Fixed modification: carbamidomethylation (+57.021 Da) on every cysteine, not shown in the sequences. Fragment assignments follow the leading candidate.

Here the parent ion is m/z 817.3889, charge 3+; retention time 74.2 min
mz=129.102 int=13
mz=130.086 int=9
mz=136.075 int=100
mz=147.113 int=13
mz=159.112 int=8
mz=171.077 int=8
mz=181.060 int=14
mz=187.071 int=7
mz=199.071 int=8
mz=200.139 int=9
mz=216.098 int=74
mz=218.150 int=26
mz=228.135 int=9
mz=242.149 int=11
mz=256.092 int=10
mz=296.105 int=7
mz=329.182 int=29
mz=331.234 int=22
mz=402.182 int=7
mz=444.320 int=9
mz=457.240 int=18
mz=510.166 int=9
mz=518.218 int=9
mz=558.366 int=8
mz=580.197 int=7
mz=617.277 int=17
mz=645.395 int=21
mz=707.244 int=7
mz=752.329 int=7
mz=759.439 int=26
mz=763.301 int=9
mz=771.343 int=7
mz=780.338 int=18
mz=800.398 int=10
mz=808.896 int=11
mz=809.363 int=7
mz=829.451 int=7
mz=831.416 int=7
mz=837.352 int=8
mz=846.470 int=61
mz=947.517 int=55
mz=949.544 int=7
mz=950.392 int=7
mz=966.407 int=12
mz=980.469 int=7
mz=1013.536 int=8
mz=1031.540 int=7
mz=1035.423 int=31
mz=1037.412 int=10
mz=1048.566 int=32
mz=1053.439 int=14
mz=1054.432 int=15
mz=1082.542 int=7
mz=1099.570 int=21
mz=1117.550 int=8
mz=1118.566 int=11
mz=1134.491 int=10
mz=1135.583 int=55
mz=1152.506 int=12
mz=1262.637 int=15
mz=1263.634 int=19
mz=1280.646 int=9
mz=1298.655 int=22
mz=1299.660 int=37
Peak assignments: 147.113 y1; 218.150 y2; 331.234 y3; 444.320 y4; 558.366 y5; 645.395 y6; 759.439 y7; 846.470 y8; 947.517 y9; 1048.566 y10; 1135.583 y11; 1298.655 y12; 216.098 b2; 329.182 b3; 457.240 b4; 617.277 b5; 780.338 b6; 837.352 b7; 966.407 b8; 1053.439 b9; 1152.506 b10; 129.102 y1-H2O; 130.086 y1-NH3; 200.139 y2-H2O; 829.451 y8-NH3; 1031.540 y10-NH3; 1118.566 y11-NH3; 1280.646 y12-H2O; 199.071 b2-NH3; 763.301 b6-NH3; 1035.423 b9-H2O; 1134.491 b10-H2O; 809.363 a7; 187.071 internal GE; 228.135 internal NL; 242.149 internal QL; 402.182 internal LQC; 510.166 internal CYGE; 136.075 imm(Y)
Proposed peptide: SQLQCYGESVYSTTSNSNLLAK (confidence 99%)
Error: +0.7 ppm; Bonds covered: 20 of 21; Protein's organism: Pisum sativum

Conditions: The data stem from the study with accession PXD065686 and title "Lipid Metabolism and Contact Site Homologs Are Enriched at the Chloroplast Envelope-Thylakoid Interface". The sample originates from Lathyrus oleraceus. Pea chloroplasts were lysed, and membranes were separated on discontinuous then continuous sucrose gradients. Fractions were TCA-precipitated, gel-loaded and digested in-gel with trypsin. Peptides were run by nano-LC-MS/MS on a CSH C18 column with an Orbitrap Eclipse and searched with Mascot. Recorded for this sample: material: chloroplast membrane fraction; extract: sucrose gradient membrane fraction, in-gel tryptic digest. Digest: trypsin. Instrument of acquisition: Orbitrap Eclipse.